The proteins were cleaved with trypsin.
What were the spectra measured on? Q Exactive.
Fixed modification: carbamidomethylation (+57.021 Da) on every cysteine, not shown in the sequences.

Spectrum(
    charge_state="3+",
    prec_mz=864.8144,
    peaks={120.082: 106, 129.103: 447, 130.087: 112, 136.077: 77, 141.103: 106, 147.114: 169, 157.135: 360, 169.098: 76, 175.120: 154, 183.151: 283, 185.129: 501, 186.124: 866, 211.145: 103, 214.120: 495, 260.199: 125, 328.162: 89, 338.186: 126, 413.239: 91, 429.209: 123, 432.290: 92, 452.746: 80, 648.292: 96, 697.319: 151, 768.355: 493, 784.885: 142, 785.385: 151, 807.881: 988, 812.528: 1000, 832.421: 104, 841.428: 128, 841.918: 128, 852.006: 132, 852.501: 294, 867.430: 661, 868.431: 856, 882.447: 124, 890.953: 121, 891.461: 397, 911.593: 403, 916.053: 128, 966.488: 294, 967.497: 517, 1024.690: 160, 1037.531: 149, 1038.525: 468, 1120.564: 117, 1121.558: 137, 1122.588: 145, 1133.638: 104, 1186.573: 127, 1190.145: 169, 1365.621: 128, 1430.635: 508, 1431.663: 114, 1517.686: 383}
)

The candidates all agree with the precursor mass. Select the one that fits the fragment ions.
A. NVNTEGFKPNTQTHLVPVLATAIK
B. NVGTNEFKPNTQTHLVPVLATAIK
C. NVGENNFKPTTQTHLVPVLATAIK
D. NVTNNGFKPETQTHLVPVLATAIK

Final answer: A, NVNTEGFKPNTQTHLVPVLATAIK. Looking at matched b and y ions, we get 16 for A, 14 for B, 12 for C and 13 for D.

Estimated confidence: firm, 99%
Peak assignments: {"Imm-F": 120.082, "y1-H2O": 129.103, "y1-NH3": 130.087, "y1": 147.114, "a2": 186.124, "b2": 214.120, "y2": 260.199, "b3": 328.162, "b4": 429.209, "y4": 432.290, "b14++": 784.885, "b14++ 13C": 785.385, "y8": 812.528, "b15-H2O++": 832.421, "b15++": 841.428, "y16++": 852.006, "b16-NH3++": 882.447, "b16++": 890.953, "y9": 911.593, "y17++": 916.053, "y10": 1024.690, "b21-H2O++": 1122.588, "y22++": 1190.145, "b13": 1431.663}